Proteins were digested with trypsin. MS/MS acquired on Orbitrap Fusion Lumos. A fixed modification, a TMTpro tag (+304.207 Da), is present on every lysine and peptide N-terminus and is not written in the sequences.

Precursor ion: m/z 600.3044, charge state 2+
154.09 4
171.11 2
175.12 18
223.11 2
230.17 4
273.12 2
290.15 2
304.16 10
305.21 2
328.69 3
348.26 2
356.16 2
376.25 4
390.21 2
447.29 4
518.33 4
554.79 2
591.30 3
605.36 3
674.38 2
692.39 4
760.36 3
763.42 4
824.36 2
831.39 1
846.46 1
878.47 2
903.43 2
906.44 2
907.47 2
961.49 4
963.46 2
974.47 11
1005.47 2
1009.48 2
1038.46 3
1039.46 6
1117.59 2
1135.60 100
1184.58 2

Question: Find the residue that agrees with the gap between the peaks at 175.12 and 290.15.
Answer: Observed difference: 115.03. Matching residue: aspartate (D). Residue mass: 115.03.

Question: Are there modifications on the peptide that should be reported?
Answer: Yes (oxidation on M7).

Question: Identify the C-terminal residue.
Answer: R (arginine).

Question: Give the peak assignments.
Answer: y1 = 175.12; y2 = 290.15; y8 = 824.36; b1 = 376.25; b2 = 447.29; b3 = 518.33; b4 = 605.36; b5 = 692.39; b6 = 763.42; y2-NH3 = 273.12; y8-CH4SO = 760.36; b5-H2O = 674.38; b7-CH4SO = 846.46; b8-CH4SO = 961.49; a1 = 348.26; precursor-H2O^2 = 591.30; whole tag = 305.21

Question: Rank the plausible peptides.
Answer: AAASSAM(+15.99)DR (confidence 99%)

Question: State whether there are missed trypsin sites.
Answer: None were missed.

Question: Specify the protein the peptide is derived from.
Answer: Cobl-like 1 (Cobll1, B1AZ26), residues 15 to 23.